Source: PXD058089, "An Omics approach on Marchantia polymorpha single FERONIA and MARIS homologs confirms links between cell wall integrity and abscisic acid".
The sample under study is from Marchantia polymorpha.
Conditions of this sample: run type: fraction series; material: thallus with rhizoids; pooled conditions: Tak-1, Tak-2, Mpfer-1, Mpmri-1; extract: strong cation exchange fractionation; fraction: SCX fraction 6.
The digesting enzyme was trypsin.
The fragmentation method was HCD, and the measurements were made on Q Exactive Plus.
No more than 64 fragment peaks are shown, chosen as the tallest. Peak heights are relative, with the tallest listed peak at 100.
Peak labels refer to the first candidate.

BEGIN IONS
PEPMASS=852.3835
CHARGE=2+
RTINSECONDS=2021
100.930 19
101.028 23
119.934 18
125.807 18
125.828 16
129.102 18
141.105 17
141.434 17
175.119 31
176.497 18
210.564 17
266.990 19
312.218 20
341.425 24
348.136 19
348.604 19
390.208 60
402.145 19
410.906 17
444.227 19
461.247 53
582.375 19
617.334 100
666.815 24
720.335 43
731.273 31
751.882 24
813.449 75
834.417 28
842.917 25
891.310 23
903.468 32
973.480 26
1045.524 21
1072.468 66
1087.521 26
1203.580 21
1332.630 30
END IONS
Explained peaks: 175.119 is y1; 390.208 is y3; 461.247 is y4; 617.334 is y6; 813.449 is y8; 973.480 is y9; 1087.521 is y10; 720.335 is y13++; 402.145 is b3; 731.273 is b6; 891.310 is b7; 444.227 is y4-NH3
Rank 1: IC(+47.98)HTNNC(+57.02)PVGVASQR
How sure: 0.90
Lower-ranked matches: none found
Molecular formula: C66H110N24O25S2
Calculated mass: 1702.7515 Da
Bonds covered: 9 of 14
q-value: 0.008
Protein: glutamate synthase (ferredoxin) (AXG93_3217s1470, A0A176VWF3)
Protein's organism: Marchantia polymorpha
Neutral mass: 1702.752 Da
Stretches of unproven order: I1-C2, T4-N5, P8-V9, G10-V11, S13-Q14